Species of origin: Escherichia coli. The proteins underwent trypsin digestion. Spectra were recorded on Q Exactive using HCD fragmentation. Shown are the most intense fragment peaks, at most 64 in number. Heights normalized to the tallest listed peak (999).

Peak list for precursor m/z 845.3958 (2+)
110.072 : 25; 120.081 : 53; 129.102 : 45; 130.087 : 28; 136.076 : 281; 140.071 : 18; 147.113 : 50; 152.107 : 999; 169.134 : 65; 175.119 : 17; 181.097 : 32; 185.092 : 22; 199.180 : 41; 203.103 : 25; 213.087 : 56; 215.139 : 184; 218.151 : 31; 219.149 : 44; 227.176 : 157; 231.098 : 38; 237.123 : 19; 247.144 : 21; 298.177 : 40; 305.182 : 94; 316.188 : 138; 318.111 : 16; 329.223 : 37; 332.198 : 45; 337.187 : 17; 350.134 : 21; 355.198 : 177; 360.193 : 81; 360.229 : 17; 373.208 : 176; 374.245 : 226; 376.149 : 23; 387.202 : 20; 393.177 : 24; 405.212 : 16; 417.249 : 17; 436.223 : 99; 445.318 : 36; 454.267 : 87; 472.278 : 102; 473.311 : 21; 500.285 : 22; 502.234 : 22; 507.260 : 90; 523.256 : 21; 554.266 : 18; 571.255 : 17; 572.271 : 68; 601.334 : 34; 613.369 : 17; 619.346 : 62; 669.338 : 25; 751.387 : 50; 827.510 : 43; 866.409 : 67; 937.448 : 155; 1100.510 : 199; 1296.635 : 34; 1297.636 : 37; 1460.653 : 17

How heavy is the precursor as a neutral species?
Applying (m/z − 1.00728) × 2 yields 1688.777 Da.

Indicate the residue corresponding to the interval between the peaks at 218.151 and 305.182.
The distance between the peaks is 87.031, which fits the residue mass of serine (S), 87.032.

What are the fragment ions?
129.10: y1-H2O, 130.09: y1-NH3, 136.08: immonium Y, 147.11: y1, 203.10: a2, 213.09: b2-H2O, 218.15: y2, 231.10: b2, 305.18: y3, 318.11: internal ADM, 350.13: internal YAD, 376.15: b3-H2O, 436.22: y4, 507.26: y5, 523.26: internal YK(cr)Y, 572.27: b4-H2O, 751.39: y7, 866.41: y8, 937.45: y9, 1100.51: y10, 1296.64: y11, 1297.64: y11 13C

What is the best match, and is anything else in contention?
ETYK(cr)YADMLAMSAK
Certainty: almost certain